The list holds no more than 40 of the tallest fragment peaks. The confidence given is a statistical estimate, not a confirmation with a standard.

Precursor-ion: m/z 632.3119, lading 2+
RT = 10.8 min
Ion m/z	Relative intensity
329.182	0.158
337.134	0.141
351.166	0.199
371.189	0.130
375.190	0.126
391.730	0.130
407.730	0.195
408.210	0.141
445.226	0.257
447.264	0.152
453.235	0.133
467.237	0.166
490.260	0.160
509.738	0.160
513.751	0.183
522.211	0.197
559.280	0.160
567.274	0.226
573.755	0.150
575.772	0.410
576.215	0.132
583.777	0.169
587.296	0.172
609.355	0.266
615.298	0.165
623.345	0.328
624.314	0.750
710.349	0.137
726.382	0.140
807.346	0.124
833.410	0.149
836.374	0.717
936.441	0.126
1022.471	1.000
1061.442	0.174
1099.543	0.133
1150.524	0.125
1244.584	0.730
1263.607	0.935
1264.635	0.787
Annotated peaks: y4+ = 490.26, y8+ = 836.37, y10+ +SV = 1022.47, y11+ +Q = 1150.52, y11++ = 575.77, b3+ +LQS = 329.18, y5-H2O+ = 559.28, precursor+ = 1263.61
ID: LQSVDSGSSDLR
Chance of being right: 90%
Modified residues: none; Calculated monoisotopic mass: 1262.6103 Da; Explained intensity: 34%; Backbone bonds with an ion: 5 of 11; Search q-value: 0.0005; Precursor neutral mass: 1262.609 Da

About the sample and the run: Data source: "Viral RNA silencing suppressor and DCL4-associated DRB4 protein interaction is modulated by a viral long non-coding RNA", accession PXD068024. Species: Nicotiana benthamiana. The study searches for host protein partners of the beet necrotic yellow vein virus silencing suppressor p14 in Nicotiana benthamiana leaves. Partners were captured by anti-Flag immunoprecipitation of transiently expressed Flag-p14 (against untagged p14) and by TurboID proximity labelling of TurboID-EYFP-p14 (against TurboID-EYFP), three biological replicates per construct, followed by LC-MS/MS. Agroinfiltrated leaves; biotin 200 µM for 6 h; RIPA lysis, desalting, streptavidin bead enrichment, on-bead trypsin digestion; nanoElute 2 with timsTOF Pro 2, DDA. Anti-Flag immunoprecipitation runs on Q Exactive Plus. Recorded for this sample: material: leaf; treatment: TurboID-EYFP-p14 (bait); extract: streptavidin enrichment of biotinylated proteins; dose: 200 µM biotin; time: 40 h post-infiltration plus 6 h biotin; method: timsTOF Pro 2, DDA. The protease here was trypsin.